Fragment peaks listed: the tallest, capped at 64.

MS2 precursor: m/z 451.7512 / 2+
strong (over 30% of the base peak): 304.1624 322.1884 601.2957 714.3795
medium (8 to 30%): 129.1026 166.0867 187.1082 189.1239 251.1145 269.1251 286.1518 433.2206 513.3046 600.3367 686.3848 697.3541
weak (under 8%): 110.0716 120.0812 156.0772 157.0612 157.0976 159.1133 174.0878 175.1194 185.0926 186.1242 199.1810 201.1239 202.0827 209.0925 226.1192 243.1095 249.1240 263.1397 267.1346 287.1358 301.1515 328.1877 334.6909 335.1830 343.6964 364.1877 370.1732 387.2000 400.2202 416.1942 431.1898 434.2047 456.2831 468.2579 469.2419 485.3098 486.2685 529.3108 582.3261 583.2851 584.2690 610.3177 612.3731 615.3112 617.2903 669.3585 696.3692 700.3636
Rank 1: NSGKVDIVA (near certain, 99%)
Chemical formula: C38H67N11O14
Calculated monoisotopic mass: 901.4869 Da
Protein match: Glyceraldehyde-3-phosphate dehydrogenase (GAPDH, P04406)
Protein's organism: Homo sapiens
Precursor neutral mass: 901.488 Da
Specificity: one end was not made by the enzyme
Order taken from the database: N1-S2, G3-K4, V8-A9
Peak assignments:
mz,ion
189.1239,y2
202.0827,b2
387.2000,b4
486.2685,b5
601.2957,b6
301.1515,b6 2+
714.3795,b7
370.1732,b4-NH3
468.2579,b5-H2O
469.2419,b5-NH3
583.2851,b6-H2O
584.2690,b6-NH3
696.3692,b7-H2O
697.3541,b7-NH3
174.0878,a2
686.3848,a7
328.1877,internal VDI
400.2202,internal GKVD
456.2831,internal KVDI

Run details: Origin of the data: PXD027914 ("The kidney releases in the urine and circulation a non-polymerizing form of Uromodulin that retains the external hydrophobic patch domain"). Organism(s): Homo sapiens. The sample: method: Orbitrap Fusion Lumos, chymotrypsin digest, EThcD. Proteins were digested with chymotrypsin. Note that fragmentation was by HCD.